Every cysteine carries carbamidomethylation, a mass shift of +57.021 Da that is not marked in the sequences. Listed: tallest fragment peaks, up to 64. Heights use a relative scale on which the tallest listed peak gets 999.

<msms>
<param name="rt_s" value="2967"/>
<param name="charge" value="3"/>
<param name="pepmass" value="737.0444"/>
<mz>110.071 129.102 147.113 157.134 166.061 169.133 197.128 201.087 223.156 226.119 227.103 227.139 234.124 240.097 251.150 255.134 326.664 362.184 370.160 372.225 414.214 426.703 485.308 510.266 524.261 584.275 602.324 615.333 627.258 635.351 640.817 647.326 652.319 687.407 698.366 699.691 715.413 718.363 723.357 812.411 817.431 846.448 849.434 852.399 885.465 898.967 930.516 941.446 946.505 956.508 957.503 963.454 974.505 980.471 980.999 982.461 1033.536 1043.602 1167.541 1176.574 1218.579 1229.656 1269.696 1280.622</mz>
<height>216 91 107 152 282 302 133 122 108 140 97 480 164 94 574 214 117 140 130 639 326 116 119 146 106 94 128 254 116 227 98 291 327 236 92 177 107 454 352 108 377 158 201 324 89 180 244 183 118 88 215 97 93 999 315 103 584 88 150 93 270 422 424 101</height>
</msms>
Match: HTVWQAEQPVSQMTTLPQK - secure, 99%
Modified residues: none
Molecular formula: C97H153N27O30S
Precursor mass error: +5.3 ppm
Intensity explained: 31%
Bond coverage: 11 of 18
Protein's organism: Mus musculus
Stretches of unproven order: H1-W4, P9-V10, Q12-M13, P17-Q18
Fragment ions: 372.225 -> y3; 1033.536 -> y9; 1229.656 -> y11; 723.357 -> b6; 652.319 -> b5; 852.399 -> b7; 615.333 -> y11++; 687.407 -> y6; 110.071 -> immonium H; 362.184 -> b6++; 485.308 -> y4; 946.505 -> y8; 326.664 -> b5++; 426.703 -> b7++; 147.113 -> y1; 524.261 -> b4; 1176.574 -> b10; 129.102 -> y1-H2O
Further peaks fit a co-eluting peptide: IHYVGQNEPELLVAHAYTR (3+), giving 251.150 -> b2; 414.214 -> b3; 510.266 -> y4; 647.326 -> y5; 698.366 -> b6; 718.363 -> y6; 812.411 -> b7; 817.431 -> y7; 930.516 -> y8; 941.446 -> b8; 1043.602 -> y9; 1167.541 -> b10; 1269.696 -> y11; 1280.622 -> b11

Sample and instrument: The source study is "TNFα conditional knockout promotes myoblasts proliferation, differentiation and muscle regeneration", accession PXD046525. Origin (species): Mus musculus. Conditions of this sample: material: primary myoblasts; genotype: floxed control (Tnf flox); time: 2 days differentiation; extract: cytoplasmic protein fraction. Digestion was done with trypsin. Recorded with HCD fragmentation (instrument: Orbitrap Exploris 480).